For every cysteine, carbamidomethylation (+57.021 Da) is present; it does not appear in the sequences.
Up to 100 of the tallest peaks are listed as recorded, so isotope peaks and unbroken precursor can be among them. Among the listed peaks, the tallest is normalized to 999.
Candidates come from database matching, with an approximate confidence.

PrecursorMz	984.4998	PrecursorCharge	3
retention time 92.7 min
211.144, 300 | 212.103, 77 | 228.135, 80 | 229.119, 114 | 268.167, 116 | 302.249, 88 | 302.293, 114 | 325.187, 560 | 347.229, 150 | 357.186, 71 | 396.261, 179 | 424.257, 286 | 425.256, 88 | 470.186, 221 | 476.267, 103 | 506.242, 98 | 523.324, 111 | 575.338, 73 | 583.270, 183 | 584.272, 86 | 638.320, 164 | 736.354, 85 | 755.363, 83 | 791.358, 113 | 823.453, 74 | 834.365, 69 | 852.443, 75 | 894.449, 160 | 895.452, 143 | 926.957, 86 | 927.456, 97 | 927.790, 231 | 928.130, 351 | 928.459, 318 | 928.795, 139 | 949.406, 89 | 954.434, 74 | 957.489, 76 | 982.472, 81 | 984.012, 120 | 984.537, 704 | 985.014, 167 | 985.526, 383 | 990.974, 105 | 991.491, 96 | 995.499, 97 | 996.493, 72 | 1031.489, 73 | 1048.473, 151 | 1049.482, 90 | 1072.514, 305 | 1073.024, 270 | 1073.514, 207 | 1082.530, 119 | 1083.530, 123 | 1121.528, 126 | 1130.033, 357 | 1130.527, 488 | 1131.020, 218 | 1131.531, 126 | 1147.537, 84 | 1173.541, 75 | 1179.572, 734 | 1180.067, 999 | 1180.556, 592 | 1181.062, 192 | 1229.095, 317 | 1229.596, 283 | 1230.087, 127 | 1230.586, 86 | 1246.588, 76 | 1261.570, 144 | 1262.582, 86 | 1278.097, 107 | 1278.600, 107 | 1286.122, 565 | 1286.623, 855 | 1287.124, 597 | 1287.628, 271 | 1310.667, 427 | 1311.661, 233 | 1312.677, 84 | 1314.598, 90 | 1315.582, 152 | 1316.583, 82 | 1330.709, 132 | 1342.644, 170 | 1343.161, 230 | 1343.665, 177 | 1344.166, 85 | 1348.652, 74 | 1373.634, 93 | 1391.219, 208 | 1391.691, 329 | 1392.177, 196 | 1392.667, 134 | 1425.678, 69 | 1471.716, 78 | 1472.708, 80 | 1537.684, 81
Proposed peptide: GIPLNVVDYQGVRDDPNFETFVESLK [99%]
Mods: none | Monoisotopic mass: 2950.4713 Da | Error: +2.1 ppm | Share of listed intensity explained: 56% | Cleavages seen: 15 of 25 | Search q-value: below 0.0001 | Protein: DUF547 domain-containing protein (Esi_0100_0095, D8LCC9) | Species: Ectocarpus siliculosus | Measured neutral mass: 2950.478 Da
Fragment annotation:
1180.067 y20++ M+1
1286.623 y22++ M+1
1179.572 y20++
1287.124 y22++ M+2
1286.122 y22++
325.187 int PLN
1130.527 y19++ M+1
1310.667 y11
1130.033 y19++
928.130 y24+++ M+1
928.459 y24+++ M+2
1229.095 y21++
1072.514 y18++
424.257 int PLNV
1229.596 y21++ M+1
1287.628 y22++ M+3
1073.024 y18++ M+1
1311.661 y11 M+1
927.790 y24+++
1131.020 y19++ M+2
1342.644 y23++
347.229 y3
928.795 y24+++ M+3
1230.087 y21++ M+2
1131.531 y19++ M+3
1121.528 y19-NH3++
1083.530 y9-NH3 M+1
1082.530 y9-NH3
268.167 b3
523.324 int PLNVV
990.974 y17++
476.267 y4
927.456 b17++ M+1
991.491 b18-H2O++
425.256 int PLNV M+1
926.957 b17++
1230.586 y21++ M+3
982.472 y17-NH3++
823.453 y7
575.338 y5
1425.678 y12

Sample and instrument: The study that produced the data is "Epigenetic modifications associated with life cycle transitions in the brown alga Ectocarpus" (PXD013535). Source species: Ectocarpus siliculosus. The sample: strain: Ec32; material: histones from isolated nuclei; extract: acid-extracted histones, SDS-PAGE gel band, protease digest. Proteins were proteolysed with trypsin. Spectra were acquired by HCD fragmentation; the instrument was Q Exactive HF-X.